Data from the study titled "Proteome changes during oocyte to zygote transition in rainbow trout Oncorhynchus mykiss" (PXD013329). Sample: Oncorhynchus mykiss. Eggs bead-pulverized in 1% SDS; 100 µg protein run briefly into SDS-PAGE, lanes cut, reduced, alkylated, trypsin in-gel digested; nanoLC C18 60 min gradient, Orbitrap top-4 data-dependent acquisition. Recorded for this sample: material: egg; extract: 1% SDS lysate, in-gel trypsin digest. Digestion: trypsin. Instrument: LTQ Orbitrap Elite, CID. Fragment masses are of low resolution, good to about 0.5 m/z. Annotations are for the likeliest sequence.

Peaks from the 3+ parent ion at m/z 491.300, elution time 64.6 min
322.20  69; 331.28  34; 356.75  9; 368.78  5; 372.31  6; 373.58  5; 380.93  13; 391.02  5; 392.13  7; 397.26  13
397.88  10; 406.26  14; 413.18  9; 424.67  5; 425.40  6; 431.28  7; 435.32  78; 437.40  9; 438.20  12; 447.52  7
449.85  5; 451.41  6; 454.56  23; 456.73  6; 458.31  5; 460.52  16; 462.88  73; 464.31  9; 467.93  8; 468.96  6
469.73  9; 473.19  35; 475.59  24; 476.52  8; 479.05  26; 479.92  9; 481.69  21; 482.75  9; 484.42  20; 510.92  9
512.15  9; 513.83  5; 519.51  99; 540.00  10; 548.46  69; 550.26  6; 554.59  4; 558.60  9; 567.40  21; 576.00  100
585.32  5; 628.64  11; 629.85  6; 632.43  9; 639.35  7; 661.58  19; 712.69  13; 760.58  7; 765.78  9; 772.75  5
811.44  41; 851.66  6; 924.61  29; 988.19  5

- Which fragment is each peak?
  y(2) 322.20; y(3) 435.32; y(4) 548.46; y(5) 661.58; y(5)(2+) 331.28; y(6) 760.58; y(6)(2+) 380.93; b(4) 413.18; b(5) 484.42; b(7)(2+) 356.75; b(8) 811.44; b(8)(2+) 406.26; b(9) 924.61; b(9)(2+) 462.88; b(10)(2+) 519.51; b(11)(2+) 576.00; b(8)-H2O(2+) 397.26

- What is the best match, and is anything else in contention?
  {"GNKLAPMVIILFR": "secure"}